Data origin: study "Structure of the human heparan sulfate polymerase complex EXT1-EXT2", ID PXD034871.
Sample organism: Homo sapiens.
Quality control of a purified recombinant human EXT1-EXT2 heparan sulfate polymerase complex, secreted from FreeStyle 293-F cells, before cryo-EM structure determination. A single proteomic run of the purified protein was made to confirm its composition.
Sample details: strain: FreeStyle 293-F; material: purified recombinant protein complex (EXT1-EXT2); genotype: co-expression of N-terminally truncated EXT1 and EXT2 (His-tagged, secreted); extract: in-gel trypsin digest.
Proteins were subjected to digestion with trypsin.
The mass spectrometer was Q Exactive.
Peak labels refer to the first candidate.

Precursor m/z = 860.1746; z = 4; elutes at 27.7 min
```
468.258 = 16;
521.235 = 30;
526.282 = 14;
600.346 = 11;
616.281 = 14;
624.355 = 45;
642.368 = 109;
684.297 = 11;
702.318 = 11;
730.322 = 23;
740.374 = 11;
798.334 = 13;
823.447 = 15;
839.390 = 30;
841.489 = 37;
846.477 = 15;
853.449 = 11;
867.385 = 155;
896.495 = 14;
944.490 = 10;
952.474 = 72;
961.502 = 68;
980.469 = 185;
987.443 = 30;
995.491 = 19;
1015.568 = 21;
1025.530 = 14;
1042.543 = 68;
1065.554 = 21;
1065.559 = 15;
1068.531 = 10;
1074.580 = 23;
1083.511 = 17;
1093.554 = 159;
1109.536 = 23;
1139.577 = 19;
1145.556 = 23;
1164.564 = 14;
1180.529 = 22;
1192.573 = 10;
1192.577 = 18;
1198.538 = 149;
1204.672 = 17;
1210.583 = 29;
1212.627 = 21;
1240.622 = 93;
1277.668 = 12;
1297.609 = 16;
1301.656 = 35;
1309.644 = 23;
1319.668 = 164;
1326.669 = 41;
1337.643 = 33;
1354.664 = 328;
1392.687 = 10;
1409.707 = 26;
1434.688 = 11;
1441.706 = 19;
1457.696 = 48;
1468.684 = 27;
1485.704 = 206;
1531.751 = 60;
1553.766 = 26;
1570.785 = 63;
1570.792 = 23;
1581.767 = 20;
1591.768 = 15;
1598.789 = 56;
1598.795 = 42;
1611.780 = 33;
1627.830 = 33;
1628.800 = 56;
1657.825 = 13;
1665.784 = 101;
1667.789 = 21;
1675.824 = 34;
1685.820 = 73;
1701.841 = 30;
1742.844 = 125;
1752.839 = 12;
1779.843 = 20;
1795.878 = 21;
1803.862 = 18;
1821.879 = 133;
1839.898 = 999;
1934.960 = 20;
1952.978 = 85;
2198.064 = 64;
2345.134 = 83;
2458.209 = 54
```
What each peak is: {"468.258": "internal-DVPR", "521.235": "internal-PGGPPD", "616.281": "b(5)", "624.355": "y(5)-H2O", "642.368": "y(5)", "730.322": "b(6)", "740.374": "y(6)-NH3", "839.390": "a(7)", "853.449": "y(7)-NH3", "867.385": "b(7)", "952.474": "a(8)", "980.469": "b(8)", "1025.530": "y(9)-NH3", "1065.559": "a(9)", "1093.554": "b(9)", "1139.577": "y(10)-NH3", "1164.564": "y(21)-NH3²⁺", "1212.627": "a(10)", "1240.622": "b(10)", "1301.656": "y(11)-H2O", "1319.668": "y(11)", "1326.669": "a(11)", "1337.643": "b(11)-NH3", "1354.664": "b(11)", "1434.688": "y(12)", "1468.684": "b(12)-NH3", "1485.704": "b(12)", "1531.751": "y(13)", "1570.792": "a(13)", "1581.767": "b(13)-NH3", "1598.789": "b(13)", "1611.780": "y(14)-NH3", "1628.800": "y(14)", "1685.820": "y(15)", "1742.844": "y(16)", "1821.879": "y(17)-H2O", "1839.898": "y(17)", "1934.960": "y(18)-H2O", "1952.978": "y(18)", "2198.064": "y(20)", "2345.134": "y(21)", "2458.209": "y(22)"}
Plausible peptides:
#1 WDRGTNHLLFNMLPGGPPDYNTALDVPRDR	99%
PTMs: none
Elemental formula: C152H229N45O45S
Theoretical neutral mass: 3436.6735 Da
Precursor error: -1.2 ppm
Intensity explained: 74%